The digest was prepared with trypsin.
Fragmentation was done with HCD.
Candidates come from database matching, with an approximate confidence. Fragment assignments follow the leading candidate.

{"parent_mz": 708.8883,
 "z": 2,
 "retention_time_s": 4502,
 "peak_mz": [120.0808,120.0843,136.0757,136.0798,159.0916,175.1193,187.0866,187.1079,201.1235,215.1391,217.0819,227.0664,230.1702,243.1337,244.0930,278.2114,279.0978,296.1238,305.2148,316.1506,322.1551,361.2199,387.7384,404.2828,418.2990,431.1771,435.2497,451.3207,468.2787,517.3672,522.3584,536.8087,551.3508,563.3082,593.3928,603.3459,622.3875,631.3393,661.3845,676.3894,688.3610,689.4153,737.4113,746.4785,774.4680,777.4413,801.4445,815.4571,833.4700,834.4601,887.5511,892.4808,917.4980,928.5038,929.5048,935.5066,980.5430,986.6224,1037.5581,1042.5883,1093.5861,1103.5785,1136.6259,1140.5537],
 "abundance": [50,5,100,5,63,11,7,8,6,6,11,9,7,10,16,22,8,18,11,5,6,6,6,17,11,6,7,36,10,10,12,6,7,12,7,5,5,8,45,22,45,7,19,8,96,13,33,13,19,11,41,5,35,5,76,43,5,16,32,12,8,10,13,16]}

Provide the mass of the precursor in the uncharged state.
1415.762 Da; that is (m/z − 1.00728) times 2.

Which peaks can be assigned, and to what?
468.2787 (b1 +[+304.2071]-Y), 631.3393 (b2 +Y), 688.3610 (b3 +G), 801.4445 (b4 +L), 929.5048 (b5 +Q), 1042.5883 (b6 +I), 244.0930 (y2-H2O), 603.3459 (a2), 136.0757 (imm. Y), 305.2148 (intact tag)

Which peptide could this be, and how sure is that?
* [+304.2071]-YYGLQILEN: good

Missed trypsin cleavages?
None present.

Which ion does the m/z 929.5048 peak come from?
Peak at m/z 929.5048, assigned b5: the first 5 residues (YYGLQ), charge 1+.